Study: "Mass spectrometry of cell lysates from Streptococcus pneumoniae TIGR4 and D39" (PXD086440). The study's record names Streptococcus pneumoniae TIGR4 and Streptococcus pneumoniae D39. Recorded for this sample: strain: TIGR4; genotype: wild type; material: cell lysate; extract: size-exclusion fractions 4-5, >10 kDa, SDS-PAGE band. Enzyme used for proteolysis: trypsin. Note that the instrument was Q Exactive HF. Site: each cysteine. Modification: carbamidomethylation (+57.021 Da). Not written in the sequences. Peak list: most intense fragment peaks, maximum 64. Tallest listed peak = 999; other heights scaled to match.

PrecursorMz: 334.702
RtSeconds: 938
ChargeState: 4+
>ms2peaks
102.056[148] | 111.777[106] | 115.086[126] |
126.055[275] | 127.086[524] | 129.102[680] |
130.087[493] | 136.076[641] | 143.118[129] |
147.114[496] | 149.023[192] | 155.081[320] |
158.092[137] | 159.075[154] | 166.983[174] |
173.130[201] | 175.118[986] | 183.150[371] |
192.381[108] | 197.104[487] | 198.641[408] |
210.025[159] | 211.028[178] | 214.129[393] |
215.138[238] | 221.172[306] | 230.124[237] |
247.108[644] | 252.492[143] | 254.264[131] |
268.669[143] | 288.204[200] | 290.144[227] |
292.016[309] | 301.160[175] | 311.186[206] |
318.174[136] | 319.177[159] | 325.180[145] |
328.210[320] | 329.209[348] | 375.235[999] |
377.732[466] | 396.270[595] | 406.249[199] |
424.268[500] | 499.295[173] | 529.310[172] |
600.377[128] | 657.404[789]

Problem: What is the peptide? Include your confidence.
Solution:
* GRPITGPGSRPLK, probability 99%

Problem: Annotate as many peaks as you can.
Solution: 129.102 y(1)-H2O, 130.087 y(1)-NH3, 147.114 y(1), 197.104 b(2)-NH3, 214.129 b(2), 301.160 GSR internal, 311.186 b(3), 329.209 y(6)++, 377.732 y(7)++, 396.270 a(4), 406.249 y(8)++, 424.268 b(4), 600.377 y(5), 657.404 y(6)